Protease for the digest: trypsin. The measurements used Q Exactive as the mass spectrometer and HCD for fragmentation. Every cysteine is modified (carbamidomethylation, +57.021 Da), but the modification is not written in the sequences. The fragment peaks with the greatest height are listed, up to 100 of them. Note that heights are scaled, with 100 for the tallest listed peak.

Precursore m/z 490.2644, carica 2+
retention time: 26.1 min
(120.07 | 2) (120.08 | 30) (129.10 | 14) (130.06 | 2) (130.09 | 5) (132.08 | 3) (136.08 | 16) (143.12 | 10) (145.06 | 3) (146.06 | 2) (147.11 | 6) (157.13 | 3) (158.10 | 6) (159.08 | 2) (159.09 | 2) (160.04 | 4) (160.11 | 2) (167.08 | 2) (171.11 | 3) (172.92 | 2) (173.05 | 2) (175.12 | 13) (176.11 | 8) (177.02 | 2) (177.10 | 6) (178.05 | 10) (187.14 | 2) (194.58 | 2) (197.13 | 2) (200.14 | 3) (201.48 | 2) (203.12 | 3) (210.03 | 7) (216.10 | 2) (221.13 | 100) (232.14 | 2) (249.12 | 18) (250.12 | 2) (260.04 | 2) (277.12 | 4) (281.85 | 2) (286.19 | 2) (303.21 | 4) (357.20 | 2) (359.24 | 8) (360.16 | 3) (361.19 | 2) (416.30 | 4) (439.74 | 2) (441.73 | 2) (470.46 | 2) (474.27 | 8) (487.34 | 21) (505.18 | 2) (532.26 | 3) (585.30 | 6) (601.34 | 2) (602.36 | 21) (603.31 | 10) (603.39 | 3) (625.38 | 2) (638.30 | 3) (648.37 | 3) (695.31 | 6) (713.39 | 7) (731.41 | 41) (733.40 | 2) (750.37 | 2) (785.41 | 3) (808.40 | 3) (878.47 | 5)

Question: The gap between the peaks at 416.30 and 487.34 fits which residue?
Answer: Peak-to-peak difference 71.04; matches alanine (A), residue mass 71.04.

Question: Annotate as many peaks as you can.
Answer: 147.11 [y1 +K] | 303.21 [y2 +R] | 416.30 [y3 +I] | 487.34 [y4 +A] | 602.36 [y5 +D] | 731.41 [y6 +E] | 878.47 [y7 +F] | 439.74 [y7++] | 249.12 [b2 +TF] | 129.10 [y1-H2O] | 130.09 [y1-NH3] | 286.19 [y2-NH3] | 713.39 [y6-H2O] | 357.20 [y6-H2O++] | 360.16 [b3-H2O] | 221.13 [a2] | 277.12 [int. FE] | 120.08 [imm F]

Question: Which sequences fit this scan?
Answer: TFEDAIRK
Posterior probability: 99%
Lower-ranked matches: none

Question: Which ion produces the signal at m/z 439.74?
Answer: The annotation at m/z 439.74 is y7++, which stands for the last 7 residues (FEDAIRK), charge 2+.

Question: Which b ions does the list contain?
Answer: b2.

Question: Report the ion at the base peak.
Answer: m/z 221.13 represents a2, namely the first 2 residues (TF), charge 1+, minus CO.